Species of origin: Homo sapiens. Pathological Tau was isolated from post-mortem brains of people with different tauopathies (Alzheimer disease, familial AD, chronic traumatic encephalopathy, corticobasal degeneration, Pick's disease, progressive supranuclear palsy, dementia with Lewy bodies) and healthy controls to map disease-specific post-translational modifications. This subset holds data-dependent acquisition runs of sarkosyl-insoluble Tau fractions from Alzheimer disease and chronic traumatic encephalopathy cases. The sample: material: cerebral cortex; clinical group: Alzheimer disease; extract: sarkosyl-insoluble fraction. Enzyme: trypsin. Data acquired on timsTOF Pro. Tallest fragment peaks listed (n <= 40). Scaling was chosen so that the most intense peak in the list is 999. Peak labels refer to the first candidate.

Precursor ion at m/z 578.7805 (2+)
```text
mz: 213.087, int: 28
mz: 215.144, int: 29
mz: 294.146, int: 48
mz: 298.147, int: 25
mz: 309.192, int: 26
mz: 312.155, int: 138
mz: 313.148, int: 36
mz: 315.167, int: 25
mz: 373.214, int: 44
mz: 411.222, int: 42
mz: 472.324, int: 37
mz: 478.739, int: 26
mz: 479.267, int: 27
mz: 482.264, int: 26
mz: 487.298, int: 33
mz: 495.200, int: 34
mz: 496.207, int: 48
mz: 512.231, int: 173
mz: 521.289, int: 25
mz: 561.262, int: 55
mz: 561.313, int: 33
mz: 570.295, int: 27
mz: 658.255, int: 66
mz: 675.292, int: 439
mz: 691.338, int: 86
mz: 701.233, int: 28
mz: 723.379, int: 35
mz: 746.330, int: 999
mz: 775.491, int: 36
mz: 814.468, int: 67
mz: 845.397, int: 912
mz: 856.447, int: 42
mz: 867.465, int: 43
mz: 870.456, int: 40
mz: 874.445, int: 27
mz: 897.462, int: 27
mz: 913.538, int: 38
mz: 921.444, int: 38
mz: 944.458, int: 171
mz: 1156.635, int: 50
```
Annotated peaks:
- y(3) +YC(+71.04)R, 512.231
- y(4) +Y, 675.292
- y(5) +A, 746.330
- y(6) +V, 845.397
- y(7) +V, 944.458
- b(2) +DP, 213.087
- b(3) +V, 312.155
- b(4) +V, 411.222
- b(5) +A, 482.264
- y(3)-NH3, 495.200
- y(4)-NH3, 658.255
- b(3)-H2O, 294.146
Proposed peptides:
* DPVVAYYC(+71.04)R (0.99)
Molecular formula: C52H77N13O15S | Monoisotopic mass: 1155.5383 Da | Share of listed intensity explained: 75% | Bond coverage: 5 of 8 | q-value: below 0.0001 | Protein match: Vacuolar protein sorting-associated protein VTA1 homolog (VTA1, Q9NP79) | Location: 31-39 | Precursor neutral mass: 1155.546 Da